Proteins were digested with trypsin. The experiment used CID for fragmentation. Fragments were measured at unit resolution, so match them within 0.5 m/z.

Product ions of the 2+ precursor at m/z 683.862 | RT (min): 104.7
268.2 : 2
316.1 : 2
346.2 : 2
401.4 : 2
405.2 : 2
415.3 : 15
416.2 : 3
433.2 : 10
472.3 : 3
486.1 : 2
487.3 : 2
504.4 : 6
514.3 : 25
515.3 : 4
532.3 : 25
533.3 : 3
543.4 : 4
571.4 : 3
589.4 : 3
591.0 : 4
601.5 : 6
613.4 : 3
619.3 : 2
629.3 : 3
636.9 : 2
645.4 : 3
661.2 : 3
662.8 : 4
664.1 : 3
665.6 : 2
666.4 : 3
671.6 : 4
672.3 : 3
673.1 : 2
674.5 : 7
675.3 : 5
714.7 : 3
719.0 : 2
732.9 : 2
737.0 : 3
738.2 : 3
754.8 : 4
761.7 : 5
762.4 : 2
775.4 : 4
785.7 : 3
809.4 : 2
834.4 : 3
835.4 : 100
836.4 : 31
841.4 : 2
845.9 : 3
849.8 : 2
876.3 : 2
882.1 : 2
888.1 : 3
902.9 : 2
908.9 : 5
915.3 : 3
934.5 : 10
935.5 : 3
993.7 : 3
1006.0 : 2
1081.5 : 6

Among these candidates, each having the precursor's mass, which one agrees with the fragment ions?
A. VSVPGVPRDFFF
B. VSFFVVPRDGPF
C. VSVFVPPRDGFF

C - VSVFVPPRDGFF.

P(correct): 0.99
Interpreted peaks: b3-18 = 268.2, a4 = 405.2, b4-18 = 415.3, b4-18+i = 416.2, b4 = 433.2, a5 = 504.4, b5-18 = 514.3, b5 = 532.3, b5+i = 533.3, b6 = 629.3, y7 = 835.4, y7+i = 836.4, y8 = 934.5, y8+i = 935.5, y9 = 1081.5